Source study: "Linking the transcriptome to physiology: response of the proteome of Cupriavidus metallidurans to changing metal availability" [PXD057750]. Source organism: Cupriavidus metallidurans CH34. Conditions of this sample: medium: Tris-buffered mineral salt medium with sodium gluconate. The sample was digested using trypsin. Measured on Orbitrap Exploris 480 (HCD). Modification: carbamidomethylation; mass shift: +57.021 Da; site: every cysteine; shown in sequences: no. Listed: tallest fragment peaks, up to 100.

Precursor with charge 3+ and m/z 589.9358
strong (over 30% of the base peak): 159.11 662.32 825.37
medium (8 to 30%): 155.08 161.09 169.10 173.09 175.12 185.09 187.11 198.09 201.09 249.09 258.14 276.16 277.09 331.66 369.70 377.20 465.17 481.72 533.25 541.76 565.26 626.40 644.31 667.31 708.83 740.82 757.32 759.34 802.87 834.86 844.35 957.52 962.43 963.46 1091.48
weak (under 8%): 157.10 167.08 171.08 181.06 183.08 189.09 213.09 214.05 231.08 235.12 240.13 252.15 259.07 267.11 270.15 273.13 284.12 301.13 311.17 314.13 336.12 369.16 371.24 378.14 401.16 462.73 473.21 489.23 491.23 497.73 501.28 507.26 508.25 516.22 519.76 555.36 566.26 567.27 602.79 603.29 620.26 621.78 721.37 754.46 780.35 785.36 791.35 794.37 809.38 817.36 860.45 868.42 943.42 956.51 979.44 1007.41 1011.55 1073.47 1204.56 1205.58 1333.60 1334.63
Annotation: y2 276.16, y3 377.20, y4 508.25, y5 565.26, y6 662.32, y6^2 331.66, y7 825.37, y8 962.43, y8^2 481.72, y9 1091.48, y10 1204.56, y10^2 602.79, y11 1333.60, y11^2 667.31, y12^2 740.82, y13^2 791.35, y14^2 834.86, b2 187.11, b8 943.42, y2-18 258.14, y6-18 644.31, y8-17^2 473.21, y9-18 1073.47, y12-64^2 708.83, y13-64^2 759.34, y14-64^2 802.87, b2-18 169.10, b3-18 270.15, b11-18^2 621.78, a2 159.11, int(PG) 155.08, int(ST-28) 161.09, int(ST-18) 171.08, int(ST) 189.09, int(TM(+15.99)-18) 231.08, int(TM(+15.99)) 249.09, int(M(+15.99)E-18) 259.07, int(EH) 267.11, int(HY-28) 273.13, int(M(+15.99)E) 277.09, int(HY) 301.13, int(STM(+15.99)) 336.12, int(STM(+15.99)E) 465.17
Best match: VSTM(+15.99)ELEHYPGMTEK
Confidence: very high, 99%
Alternative assignments: nothing close
PTMs: oxidation on M4
Molecular formula: C75H118N18O27S2
Theoretical neutral mass: 1766.7855 Da
Precursor mass error: +0.0 ppm
Bonds covered: 13 of 14
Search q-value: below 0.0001
Species: Cupriavidus metallidurans
Precursor neutral mass: 1766.786 Da
Looks chimeric with: APDAAQALAPVR (2+), giving y1 175.12, b3 284.12, y3 371.24, y5 555.36, y6 626.40, y7 754.46